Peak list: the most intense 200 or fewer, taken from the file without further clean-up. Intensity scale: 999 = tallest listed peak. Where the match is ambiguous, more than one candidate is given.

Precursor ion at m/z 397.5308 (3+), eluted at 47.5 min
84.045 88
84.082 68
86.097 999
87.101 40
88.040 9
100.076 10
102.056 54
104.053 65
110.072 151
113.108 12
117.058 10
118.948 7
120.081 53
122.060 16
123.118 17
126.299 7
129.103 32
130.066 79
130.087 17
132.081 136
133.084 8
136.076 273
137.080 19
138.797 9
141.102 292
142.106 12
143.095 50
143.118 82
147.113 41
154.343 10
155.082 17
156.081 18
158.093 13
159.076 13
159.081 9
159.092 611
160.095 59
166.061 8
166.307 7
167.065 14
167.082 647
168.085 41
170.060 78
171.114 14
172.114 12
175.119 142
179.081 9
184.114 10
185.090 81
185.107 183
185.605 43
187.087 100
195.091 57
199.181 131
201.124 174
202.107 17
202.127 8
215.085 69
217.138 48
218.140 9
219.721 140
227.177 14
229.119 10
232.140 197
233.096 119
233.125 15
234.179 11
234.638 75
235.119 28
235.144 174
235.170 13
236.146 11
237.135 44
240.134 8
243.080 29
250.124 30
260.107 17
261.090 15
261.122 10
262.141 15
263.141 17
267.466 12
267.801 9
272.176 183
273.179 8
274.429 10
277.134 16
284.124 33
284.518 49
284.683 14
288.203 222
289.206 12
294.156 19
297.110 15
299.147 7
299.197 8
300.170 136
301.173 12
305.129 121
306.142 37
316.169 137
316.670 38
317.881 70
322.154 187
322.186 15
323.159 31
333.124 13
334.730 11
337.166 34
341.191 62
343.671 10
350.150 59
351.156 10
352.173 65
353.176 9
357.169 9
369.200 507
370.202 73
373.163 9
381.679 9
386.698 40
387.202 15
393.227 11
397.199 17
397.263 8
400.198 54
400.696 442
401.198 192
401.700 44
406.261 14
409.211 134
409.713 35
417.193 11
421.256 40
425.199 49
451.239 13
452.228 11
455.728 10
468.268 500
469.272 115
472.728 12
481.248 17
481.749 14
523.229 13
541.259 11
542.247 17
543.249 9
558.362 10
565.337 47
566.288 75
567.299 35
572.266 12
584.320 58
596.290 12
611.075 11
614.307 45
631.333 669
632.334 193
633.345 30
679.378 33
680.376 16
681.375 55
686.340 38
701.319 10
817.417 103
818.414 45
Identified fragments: 175.119 is y1 | 232.140 is y2 | 369.200 is y3 | 468.268 is y4 | 234.638 is y4^2 | 631.333 is y5 | 316.169 is y5^2 | 817.417 is y6 | 409.211 is y6^2 | 261.090 is b2 | 158.093 is y1-NH3 | 352.173 is y3-NH3 | 451.239 is y4-NH3 | 614.307 is y5-NH3 | 400.696 is y6-NH3^2 | 243.080 is b2-H2O | 542.247 is b4-H2O | 102.056 is a1 | 233.096 is a2 | 235.144 is int. YV-CO | 237.135 is int. VH | 263.141 is int. YV | 272.176 is int. LW-CO | 294.156 is int. VHG | 300.170 is int. LW | 322.154 is int. WY-CO | 350.150 is int. WY | 400.198 is int. YVH | 84.045 is imm(E-H2O) | 86.097 is imm(L/I) | 104.053 is imm(M) | 110.072 is imm(H) | 136.076 is imm(Y) | 159.092 is imm(W) | 87.101 is imm(L/I) M+1 | 137.080 is imm(Y) M+1 | 160.095 is imm(W) M+1 | 236.146 is int. YV-CO M+1 | 273.179 is int. LW-CO M+1 | 301.173 is int. LW M+1 | 316.670 is y5^2 M+1 | 323.159 is int. WY-CO M+1 | 351.156 is int. WY M+1 | 353.176 is y3-NH3 M+1 | 370.202 is y3 M+1 | 401.198 is y6-NH3^2 M+1 | 401.700 is y6-NH3^2 M+2 | 409.713 is y6^2 M+1 | 469.272 is y4 M+1 | 543.249 is b4-H2O M+1 | 632.334 is y5 M+1 | 818.414 is y6 M+1
Possible identities:
1. EMLWYVHGR [secure]
Chemical formula: C55H79N15O13S | Calculated monoisotopic mass: 1189.5702 Da | Error: +0.3 ppm | Cleavages seen: 7 of 8 | Protein match: GH08048p (Dmel\CG1774, Q9V9W4) | Position in protein: 435-443 | Species: Drosophila melanogaster | Neutral mass: 1189.571 Da | Residues whose order the peaks leave open: E1-M2

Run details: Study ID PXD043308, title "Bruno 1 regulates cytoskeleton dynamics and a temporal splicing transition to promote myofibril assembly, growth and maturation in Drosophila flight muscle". The sample was obtained from Drosophila melanogaster. Sample details: material: flight muscle. Proteolytic enzyme: trypsin. MS instrument: Q Exactive HF | fragmentation: HCD.